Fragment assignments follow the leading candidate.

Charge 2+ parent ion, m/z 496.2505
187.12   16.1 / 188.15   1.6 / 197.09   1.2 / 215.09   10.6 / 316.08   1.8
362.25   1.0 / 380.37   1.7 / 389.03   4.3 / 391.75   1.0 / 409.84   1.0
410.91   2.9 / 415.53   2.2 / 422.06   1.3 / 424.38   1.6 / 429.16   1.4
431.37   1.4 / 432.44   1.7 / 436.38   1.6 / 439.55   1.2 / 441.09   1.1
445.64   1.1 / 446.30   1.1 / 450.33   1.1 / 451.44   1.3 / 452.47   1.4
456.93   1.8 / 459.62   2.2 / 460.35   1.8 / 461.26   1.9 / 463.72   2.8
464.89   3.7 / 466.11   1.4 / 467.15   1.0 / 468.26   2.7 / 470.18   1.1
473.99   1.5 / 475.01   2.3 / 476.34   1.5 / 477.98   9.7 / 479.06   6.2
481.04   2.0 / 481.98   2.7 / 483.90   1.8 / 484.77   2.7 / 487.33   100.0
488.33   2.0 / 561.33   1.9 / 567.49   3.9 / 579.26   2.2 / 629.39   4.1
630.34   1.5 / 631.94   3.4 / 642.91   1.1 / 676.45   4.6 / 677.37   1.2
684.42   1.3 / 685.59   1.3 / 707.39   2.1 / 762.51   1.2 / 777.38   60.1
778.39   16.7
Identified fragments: 676.45 y6, 777.38 y7, 215.09 b2, 187.12 a2, 487.33 prec-H2O++, 677.37 y6 isotope, 778.39 y7 isotope
Rank 1: TLTDEDVAK (highly likely, 95%)
Calculated monoisotopic mass: 990.4870 Da | Explained intensity: 65% | Neutral mass: 990.486 Da | Order taken from the database: T1-L2, D4-K9

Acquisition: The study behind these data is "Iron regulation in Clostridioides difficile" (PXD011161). Species of origin: Clostridioides difficile 050-P50-2011. Experimental condition: material: cells (cytoplasmic proteome); genotype: wild type; treatment: high iron; dose: 15 µM iron; time: exponential growth phase; medium: Clostridium difficile minimal medium (CDMM). Digestion enzyme: trypsin. Tandem mass spectra were obtained on LTQ Orbitrap Elite by means of CID fragmentation. The fragment scans are low resolution (about ±0.5 m/z).